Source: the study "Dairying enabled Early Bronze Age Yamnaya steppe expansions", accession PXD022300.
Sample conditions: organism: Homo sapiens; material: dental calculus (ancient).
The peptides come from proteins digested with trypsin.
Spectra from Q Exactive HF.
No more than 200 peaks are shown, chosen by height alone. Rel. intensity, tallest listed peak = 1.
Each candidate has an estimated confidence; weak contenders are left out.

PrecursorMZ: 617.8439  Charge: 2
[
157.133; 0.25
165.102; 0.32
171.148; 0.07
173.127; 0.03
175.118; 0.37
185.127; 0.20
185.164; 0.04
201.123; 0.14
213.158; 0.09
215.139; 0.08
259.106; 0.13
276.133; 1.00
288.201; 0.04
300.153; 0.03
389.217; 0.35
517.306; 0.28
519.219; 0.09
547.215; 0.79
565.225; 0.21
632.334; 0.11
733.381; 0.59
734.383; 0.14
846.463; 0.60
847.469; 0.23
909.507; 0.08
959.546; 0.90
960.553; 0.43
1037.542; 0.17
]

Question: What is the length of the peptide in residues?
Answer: 11 amino acid residues.

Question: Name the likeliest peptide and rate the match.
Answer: FQLITDTAGIR, near certain

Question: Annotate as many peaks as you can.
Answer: y(1) 175.118, int. IT 215.139, b(2)-17 259.106, b(2) 276.133, y(2) 288.201, b(3) 389.217, y(5) 517.306, y(6) 632.334, y(7) 733.381, y(7) isotope 734.383, y(8) 846.463, y(8) isotope 847.469, y(9) 959.546, y(9) isotope 960.553

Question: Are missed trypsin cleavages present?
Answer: It has none.

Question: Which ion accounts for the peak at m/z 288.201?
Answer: It is y(2) at m/z 288.201: the last 2 residues (IR), charge 1+.